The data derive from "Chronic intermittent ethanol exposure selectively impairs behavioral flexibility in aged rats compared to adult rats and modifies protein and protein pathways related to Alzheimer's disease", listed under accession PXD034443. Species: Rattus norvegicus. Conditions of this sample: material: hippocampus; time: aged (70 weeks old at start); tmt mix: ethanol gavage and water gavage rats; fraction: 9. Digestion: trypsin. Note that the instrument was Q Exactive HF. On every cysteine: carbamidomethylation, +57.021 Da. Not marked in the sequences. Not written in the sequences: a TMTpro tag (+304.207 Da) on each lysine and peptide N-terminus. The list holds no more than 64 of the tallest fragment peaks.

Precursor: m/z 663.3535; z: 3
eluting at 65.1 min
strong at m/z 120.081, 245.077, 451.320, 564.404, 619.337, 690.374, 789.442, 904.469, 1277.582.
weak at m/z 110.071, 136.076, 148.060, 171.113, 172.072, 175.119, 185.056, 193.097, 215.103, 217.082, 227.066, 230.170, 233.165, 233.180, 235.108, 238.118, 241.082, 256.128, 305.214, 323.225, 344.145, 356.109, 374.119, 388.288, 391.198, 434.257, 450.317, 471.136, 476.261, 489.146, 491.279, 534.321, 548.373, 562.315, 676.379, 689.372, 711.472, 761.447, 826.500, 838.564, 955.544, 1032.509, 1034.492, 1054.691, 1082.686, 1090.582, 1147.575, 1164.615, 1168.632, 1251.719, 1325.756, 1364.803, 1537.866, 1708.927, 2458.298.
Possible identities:
1) EGAGAVDEEDFIK, probability 99%
Modifications: only the fixed ones | Molecular formula: C75[13C]14H140N16[15N]4O30 | Precursor error: -0.4 ppm | Bond coverage: 12 of 12 | Protein match: Cytoplasmic linker associated protein 1 (Clasp1, F1LNQ9) | Location: 292-304 | Protein's organism: Rattus norvegicus | Residues the ladder does not order: none
Annotation:
ion	m/z
y1	451.320
b5	690.374
b6	789.442
y2	564.404
b4	619.337
immonium F	120.081
b7	904.469
b10	1277.582
int(DE)	245.077
y3	711.472
y4	826.500
b3	562.315
b1	434.257
int(DE-CO)	217.082
int(DEE)	374.119
int(DEED)	489.146
int(DEE-H2O)	356.109
whole tag	305.214
int(VD)	215.103
a6	761.447
b2	491.279
int(DE-H2O)	227.066
y5	955.544
a3	534.321
int(AV)	171.113
int(VDE)	344.145